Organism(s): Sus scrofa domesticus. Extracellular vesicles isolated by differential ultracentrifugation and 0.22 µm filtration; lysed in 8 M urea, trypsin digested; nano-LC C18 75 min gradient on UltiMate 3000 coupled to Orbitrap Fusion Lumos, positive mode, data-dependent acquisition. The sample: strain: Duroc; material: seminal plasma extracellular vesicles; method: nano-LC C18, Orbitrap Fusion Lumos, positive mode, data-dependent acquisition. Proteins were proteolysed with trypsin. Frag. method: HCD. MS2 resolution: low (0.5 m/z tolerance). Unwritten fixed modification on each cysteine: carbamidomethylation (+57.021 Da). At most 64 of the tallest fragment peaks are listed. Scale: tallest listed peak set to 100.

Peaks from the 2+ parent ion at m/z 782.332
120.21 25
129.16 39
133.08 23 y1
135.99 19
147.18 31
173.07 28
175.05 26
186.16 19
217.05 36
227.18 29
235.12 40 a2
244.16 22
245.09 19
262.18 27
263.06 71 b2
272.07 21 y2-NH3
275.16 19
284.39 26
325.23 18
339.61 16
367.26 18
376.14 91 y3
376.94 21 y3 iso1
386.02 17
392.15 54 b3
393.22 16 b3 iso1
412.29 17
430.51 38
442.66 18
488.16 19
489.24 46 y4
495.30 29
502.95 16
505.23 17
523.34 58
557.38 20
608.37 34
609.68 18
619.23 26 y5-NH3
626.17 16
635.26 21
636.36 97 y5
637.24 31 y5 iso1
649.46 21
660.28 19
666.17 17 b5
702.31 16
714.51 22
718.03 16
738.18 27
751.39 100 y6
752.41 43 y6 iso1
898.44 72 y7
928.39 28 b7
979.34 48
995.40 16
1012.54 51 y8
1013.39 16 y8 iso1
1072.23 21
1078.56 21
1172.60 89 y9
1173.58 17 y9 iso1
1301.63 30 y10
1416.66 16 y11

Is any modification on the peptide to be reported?
No modifications to list.

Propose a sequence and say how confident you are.
FDECNFDFISRN
Match probability: 99%

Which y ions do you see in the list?
y1, y3, y4, y5, y6, y7, y8, y9, y10 and y11.

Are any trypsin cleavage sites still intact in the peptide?
Number missed: 1, directly after R11.

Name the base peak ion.
Peak m/z 751.39 -> y6: the last 6 residues (DFISRN), charge 1+.

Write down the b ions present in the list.
b2, b3, b5 and b7.